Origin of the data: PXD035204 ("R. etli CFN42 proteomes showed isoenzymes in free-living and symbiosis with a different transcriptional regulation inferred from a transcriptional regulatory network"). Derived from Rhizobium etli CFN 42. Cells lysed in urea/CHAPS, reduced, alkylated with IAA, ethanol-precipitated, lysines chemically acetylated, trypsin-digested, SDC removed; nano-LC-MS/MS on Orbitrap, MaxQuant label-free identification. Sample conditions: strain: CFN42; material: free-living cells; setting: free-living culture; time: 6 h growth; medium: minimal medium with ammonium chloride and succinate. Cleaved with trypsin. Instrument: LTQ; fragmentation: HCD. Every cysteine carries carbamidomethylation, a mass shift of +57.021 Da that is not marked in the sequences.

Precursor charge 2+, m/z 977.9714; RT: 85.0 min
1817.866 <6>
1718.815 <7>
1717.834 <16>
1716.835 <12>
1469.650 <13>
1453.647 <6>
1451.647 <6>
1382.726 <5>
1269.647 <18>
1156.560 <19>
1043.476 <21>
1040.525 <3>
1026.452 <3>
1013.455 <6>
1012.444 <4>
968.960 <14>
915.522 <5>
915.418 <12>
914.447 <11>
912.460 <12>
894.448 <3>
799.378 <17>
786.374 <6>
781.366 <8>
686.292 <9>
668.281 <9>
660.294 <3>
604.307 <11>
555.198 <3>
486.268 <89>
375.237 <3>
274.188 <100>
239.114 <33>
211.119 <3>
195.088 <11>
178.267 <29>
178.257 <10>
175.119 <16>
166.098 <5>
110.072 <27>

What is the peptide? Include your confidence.
HTSCSLLIQENADPDVR
Conf.: secure, 99%

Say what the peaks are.
immonium H 110.072, y1 175.119, a2 211.119, b2 239.114, y2 274.188, y4 486.268, b5-18 555.198, b6-18 668.281, b6 686.292, b7-18 781.366, y7 786.374, b7 799.378, b8-18 894.448, b8 912.460, y8 915.418, p-18^2 968.960, y9-17 1026.452, b9 1040.525, y9 1043.476, y10 1156.560, y11 1269.647, y12 1382.726, b13-18 1451.647, y15 1716.835, y15 13C 1717.834, y16 1817.866

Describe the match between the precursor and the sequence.
Taking 977.9680 as the calculated m/z, the error equals +3.5 ppm.

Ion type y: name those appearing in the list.
y1, y2, y4, y7, y8, y9, y10, y11, y12, y15 and y16.